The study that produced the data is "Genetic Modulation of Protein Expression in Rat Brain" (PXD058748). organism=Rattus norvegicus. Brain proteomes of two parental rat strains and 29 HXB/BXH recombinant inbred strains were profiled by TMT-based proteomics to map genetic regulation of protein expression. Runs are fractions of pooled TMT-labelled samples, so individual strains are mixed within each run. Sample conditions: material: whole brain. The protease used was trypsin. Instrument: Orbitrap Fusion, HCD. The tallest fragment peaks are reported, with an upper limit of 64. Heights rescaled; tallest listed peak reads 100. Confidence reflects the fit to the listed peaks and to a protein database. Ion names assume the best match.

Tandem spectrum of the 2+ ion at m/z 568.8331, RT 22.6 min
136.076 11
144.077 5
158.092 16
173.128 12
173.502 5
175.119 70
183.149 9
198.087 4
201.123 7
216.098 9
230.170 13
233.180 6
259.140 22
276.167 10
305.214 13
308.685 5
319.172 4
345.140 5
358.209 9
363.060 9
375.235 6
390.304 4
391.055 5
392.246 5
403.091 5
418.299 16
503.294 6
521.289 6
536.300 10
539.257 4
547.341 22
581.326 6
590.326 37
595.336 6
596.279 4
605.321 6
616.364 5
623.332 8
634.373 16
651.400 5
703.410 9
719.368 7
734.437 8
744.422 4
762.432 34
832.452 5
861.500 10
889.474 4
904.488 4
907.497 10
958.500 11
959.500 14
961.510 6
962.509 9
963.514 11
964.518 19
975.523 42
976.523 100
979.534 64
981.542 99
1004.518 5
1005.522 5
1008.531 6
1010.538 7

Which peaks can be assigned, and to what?
158.092 = y1-NH3, 175.119 = y1, 259.140 = y2-NH3, 276.167 = y2, 305.214 = cleaved tag, 345.140 = int ESQ, 358.209 = y3-NH3, 375.235 = y3, 390.304 = a1, 418.299 = b1, 503.294 = y4, 547.341 = b2, 590.326 = y5, 616.364 = b3-H2O, 634.373 = b3, 719.368 = y6, 734.437 = a4, 744.422 = b4-H2O, 762.432 = b4, 861.500 = b5

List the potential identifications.
[+304.2071]-LESQVTR (confidence 99%)